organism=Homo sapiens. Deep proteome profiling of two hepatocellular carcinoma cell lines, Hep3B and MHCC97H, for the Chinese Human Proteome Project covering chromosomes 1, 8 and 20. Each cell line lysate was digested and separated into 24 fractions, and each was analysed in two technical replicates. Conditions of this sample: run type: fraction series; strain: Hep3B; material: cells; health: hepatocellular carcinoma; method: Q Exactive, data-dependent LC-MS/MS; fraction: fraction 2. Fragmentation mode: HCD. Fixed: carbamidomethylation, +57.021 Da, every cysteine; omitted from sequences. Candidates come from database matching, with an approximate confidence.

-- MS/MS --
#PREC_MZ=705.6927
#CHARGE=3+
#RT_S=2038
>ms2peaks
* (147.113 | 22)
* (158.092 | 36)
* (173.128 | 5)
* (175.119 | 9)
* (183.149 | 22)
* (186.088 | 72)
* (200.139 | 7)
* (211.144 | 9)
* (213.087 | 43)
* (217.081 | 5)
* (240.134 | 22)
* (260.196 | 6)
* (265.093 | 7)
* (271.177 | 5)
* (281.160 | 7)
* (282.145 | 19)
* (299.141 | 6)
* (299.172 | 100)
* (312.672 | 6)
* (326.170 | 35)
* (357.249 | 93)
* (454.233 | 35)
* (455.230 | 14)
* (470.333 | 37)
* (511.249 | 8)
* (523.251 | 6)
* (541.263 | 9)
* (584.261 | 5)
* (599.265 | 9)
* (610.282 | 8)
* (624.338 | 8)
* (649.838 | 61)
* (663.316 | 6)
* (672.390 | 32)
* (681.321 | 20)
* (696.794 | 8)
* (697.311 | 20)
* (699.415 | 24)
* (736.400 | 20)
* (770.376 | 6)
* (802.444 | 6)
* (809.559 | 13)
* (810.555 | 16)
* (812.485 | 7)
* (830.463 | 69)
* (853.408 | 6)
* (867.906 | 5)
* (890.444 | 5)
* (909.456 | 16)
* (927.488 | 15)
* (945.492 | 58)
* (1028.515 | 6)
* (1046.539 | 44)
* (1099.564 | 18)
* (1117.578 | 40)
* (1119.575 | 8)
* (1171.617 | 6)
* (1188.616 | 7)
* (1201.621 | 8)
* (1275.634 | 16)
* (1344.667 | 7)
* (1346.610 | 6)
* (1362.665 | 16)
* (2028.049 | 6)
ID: NALPDIQSSAATDGTSDLPLK as its M+1 isotope [0.90]
Explained intensity: 70% | Species: Homo sapiens | Residues the ladder does not order: N1-A2, P4-D5, G14-T15, S16-D17
Ions assigned: [(299.172, "b3"), (357.249, "y3"), (186.088, "b2"), (830.463, "y8"), (945.492, "y9"), (1046.539, "y10"), (213.087, "int PD"), (1117.578, "y11"), (470.333, "y4"), (158.092, "a2"), (326.170, "int LPD"), (454.233, "int PDIQ"), (672.390, "y6"), (147.113, "y1"), (183.149, "int LP-CO"), (282.145, "b3-NH3"), (1099.564, "y11-H2O"), (1362.665, "y14"), (1275.634, "y13"), (927.488, "y9-H2O"), (541.263, "int PDIQS"), (211.144, "int LP"), (511.249, "b5"), (624.338, "b6"), (281.160, "b3-H2O"), (1344.667, "y14-H2O"), (1188.616, "y12"), (1028.515, "y10-H2O"), (260.196, "y2"), (217.081, "int TD"), (271.177, "a3")]